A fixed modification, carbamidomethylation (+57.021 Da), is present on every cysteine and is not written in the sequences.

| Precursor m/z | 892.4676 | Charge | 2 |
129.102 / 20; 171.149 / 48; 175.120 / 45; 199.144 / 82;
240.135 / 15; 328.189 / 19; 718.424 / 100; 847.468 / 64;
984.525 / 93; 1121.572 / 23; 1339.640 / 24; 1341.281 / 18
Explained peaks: y1 +R 175.120 | y6 718.424 | y7 +E 847.468 | y8 +H 984.525 | y9 +H 1121.572 | y11 +SM 1339.640 | b2 +VV 199.144 | a2 171.149
Best candidate: VVVFSMHHEPIYAVR (99%)
Monoisotopic mass: 1782.9239 Da | Intensity explained: 87% | Cleavages seen: 7 of 14 | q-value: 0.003 | From protein: DNA-binding response regulator, NarL/FixJ family, contains REC and HTH domains (SAMN04488557_1670, A0A1I7NDJ8) | Location: 76-90

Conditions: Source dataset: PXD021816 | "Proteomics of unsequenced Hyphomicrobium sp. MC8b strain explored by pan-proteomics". Sample organism: Hyphomicrobium sp. MC8b. Sample conditions: strain: MC8b; material: cells; medium: mineral minimal medium; time: exponential phase; genome: PRJEB40967. The proteins underwent trypsin digestion. The data come from Q Exactive HF.